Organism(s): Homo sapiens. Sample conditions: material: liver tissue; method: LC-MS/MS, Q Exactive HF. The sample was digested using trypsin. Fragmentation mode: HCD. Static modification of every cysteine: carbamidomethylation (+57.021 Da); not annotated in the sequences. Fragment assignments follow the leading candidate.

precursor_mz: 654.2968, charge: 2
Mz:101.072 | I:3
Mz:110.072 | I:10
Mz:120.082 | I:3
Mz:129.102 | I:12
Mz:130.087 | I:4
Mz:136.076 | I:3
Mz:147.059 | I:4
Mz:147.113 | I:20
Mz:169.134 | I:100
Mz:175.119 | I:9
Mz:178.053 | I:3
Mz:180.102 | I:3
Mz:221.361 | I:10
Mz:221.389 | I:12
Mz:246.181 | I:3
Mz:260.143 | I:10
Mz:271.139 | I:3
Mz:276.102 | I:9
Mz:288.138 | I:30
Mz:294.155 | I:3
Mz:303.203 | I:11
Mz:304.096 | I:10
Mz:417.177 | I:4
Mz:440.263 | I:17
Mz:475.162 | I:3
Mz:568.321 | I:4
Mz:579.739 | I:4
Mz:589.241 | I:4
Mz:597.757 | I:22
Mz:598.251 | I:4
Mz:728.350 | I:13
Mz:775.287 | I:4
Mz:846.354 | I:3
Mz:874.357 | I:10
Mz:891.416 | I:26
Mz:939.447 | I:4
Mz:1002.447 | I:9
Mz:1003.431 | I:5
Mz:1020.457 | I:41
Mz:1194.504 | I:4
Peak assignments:
1020.457 y8
288.138 b2
891.416 y7
147.113 y1
440.263 y4
728.350 y6
129.102 a1
303.203 y3
260.143 a2
110.072 immonium H
1002.447 y8-H2O
1003.431 y8-NH3
417.177 b3
130.087 y1-NH3
568.321 y5
136.076 immonium Y
294.155 internal HGV
246.181 y2
101.072 immonium Q
Possible identities:
1. (+43.01)-LMEYCQHGVK, almost certain
Modifications: carbamylation on the N-terminus
Calculated monoisotopic mass: 1306.5798 Da
Precursor error: -0.6 ppm
Share of listed intensity explained: 50%
Backbone bonds with an ion: 8 of 9
Observed mass: 1306.579 Da
Order not fixed by the main ion series: L1-M2